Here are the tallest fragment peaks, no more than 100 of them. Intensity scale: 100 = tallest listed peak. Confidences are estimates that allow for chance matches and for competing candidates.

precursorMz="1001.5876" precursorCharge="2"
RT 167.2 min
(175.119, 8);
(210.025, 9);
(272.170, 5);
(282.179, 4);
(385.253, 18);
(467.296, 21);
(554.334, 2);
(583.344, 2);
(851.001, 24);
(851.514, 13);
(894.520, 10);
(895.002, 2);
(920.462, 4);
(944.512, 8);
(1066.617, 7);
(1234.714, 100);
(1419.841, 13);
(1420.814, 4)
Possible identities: {"TLSPLAGKPAPASVLVDIPR": "90%"}
PTMs: none
Formula: C91H156N24O26
Precursor mass error: -0.8 ppm
Explained intensity: 83%
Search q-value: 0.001
Protein: Phosphoglucomutase (pgm, Q88GY7)
Protein's organism: Pseudomonas putida
Observed mass: 2001.161 Da
Order not fixed by the main ion series: T1-L2, P4-A6, G7-K8, P9-A10, P11-D17
Interpreted peaks: 175.12 = y1 | 272.17 = y2 | 282.18 = internal PLA | 385.25 = y3 | 467.30 = internal PLAGK | 583.34 = b6 | 851.00 = y17++ | 894.52 = y18++ | 1066.62 = y10 | 1234.71 = y12 | 1419.84 = y14

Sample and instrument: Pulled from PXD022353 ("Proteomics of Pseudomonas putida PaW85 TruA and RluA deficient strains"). Organism: Pseudomonas putida KT2440. Sample details: strain: PaW85 (KT2440 isogenic); material: whole cells; genotype: rluA deletion; medium: M9 glucose + casamino acids; time: mid-log phase. For digestion, trypsin was used. Instrument of acquisition: LTQ Orbitrap XL.